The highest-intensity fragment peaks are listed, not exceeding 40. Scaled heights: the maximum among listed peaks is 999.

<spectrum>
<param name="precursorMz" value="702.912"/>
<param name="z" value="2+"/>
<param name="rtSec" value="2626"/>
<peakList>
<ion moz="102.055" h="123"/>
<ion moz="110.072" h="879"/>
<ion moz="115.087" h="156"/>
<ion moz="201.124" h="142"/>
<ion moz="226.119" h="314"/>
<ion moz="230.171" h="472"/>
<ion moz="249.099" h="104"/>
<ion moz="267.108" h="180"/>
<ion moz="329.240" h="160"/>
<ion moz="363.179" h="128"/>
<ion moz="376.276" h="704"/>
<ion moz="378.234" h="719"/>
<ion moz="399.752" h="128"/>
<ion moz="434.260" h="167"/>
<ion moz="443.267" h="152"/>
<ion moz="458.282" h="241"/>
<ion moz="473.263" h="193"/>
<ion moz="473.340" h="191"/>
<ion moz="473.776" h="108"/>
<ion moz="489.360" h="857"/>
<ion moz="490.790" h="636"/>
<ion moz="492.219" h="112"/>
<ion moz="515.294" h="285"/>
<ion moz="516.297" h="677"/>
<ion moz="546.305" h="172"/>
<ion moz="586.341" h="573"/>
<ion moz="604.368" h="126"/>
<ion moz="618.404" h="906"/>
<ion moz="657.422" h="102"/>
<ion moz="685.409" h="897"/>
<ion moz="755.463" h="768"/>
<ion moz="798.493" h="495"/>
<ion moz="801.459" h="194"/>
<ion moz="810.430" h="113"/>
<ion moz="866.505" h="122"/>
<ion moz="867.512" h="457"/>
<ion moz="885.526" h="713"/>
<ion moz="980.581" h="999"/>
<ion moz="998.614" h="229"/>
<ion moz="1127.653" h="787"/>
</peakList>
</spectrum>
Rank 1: [TMT6plex]-ELTLDMPK[TMT6plex]
Assignment confidence: 0.50
Other candidates: [TMT6plex]-VEQAEELK[TMT6plex] with an M+1 precursor (prob. 0.15)
More than one sequence is compatible with the scan.
Measured neutral mass: 1403.809 Da
Fragment matches under the best match:
* 376.276 = y1
* 230.171 = cleaved tag
* 515.294 = y7-NH3 2+
* 801.459 = b5
* 604.368 = y3
* 102.055 = E immonium
Looks chimeric with: [TMT6plex]-VEQVLSLEPQHELK[TMT6plex] (3+), giving b2 458.282, y2 489.360, b3 586.341, y3 618.404, b4 685.409, y4 755.463, b5 798.493, b6 885.526, b7 998.614, b8 1127.653

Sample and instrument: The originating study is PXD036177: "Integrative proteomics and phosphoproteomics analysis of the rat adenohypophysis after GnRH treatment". Sample species: Rattus norvegicus. Recorded for this sample: material: adenohypophysis; multiplexed conditions: negative control and GnRH (gonadorelin) treated. For digestion, trypsin was used. Spectra from Q Exactive HF, fragmentation method HCD.